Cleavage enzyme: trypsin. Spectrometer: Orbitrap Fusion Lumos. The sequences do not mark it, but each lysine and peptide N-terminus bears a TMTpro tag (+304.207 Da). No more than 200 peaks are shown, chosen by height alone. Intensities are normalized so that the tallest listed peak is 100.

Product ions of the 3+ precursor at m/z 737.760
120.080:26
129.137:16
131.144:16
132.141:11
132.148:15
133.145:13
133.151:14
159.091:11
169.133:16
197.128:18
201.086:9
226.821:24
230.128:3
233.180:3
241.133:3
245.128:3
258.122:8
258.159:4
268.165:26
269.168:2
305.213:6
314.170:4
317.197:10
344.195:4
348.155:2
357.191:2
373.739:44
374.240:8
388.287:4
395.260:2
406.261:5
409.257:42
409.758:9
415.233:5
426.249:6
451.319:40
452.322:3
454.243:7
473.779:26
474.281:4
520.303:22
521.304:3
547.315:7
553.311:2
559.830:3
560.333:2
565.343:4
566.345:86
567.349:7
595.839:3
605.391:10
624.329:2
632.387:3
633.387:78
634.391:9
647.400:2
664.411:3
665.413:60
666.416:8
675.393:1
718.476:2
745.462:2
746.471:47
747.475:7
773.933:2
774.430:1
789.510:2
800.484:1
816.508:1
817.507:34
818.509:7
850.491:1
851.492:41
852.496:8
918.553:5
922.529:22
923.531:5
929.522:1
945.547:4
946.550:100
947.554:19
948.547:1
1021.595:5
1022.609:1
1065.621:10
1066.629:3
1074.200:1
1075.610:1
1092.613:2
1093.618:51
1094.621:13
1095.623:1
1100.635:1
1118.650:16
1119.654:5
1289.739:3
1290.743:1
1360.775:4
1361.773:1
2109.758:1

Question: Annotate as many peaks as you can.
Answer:
451.32	y1+ +K
566.35	y2+ +D
665.41	y3+ +V
851.49	y4+ +W
426.25	y4++
922.53	y5+ +A
1021.60	y6+ +V
1118.65	y7+ +P
559.83	y7++
406.26	b1+ +T
520.30	b2+ +N
633.39	b3+ +I
746.47	b4+ +L
817.51	b5+ +A
946.55	b6+ +E
1093.62	b7+ +F
1289.74	b9+ +PV
1360.78	b10+ +A
647.40	y3-H2O+
1100.64	y7-H2O+
800.48	b5-NH3+
929.52	b6-NH3+
1075.61	b7-H2O+
605.39	a3+
718.48	a4+
789.51	a5+
918.55	a6+
1065.62	a7+
169.13	int(PV-CO)
197.13	int(PV)
201.09	int(AE)
230.13	int(AW-CO)
245.13	int(FP)
258.12	int(AW)
268.17	int(PVA)
314.17	int(LAE)
344.20	int(FPV)
348.16	int(AEF)
357.19	int(VAW)
415.23	int(FPVA)
454.24	int(PVAW)
553.31	int(PVAWV)
120.08	Imm-F
159.09	Imm-W
305.21	intact tag
129.14	tag reporter
131.14	tag reporter
132.14	tag reporter
132.15	tag reporter
133.15	tag reporter
133.15	tag reporter
269.17	int(PVA) isotope
452.32	y1+ isotope
521.30	b2+ isotope
560.33	y7++ isotope
567.35	y2+ isotope
634.39	b3+ isotope
666.42	y3+ isotope
747.48	b4+ isotope
818.51	b5+ isotope
852.50	y4+ isotope
923.53	y5+ isotope
947.55	b6+ isotope
1066.63	a7+ isotope
1094.62	b7+ isotope
1095.62	b7+ 2nd isotope
1119.65	y7+ isotope
1290.74	b9+ isotope
1361.77	b10+ isotope

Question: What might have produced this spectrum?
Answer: TNILAEFPVAWVDK
Posterior probability: 0.99

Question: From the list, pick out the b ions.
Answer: b1, b2, b3, b4, b5, b6, b7, b9 and b10.

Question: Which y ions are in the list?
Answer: y1, y2, y3, y4, y5, y6 and y7.

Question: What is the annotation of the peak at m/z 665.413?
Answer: The ion observed at m/z 665.413 is y3+. It represents the last 3 residues (VDK), charge 1+.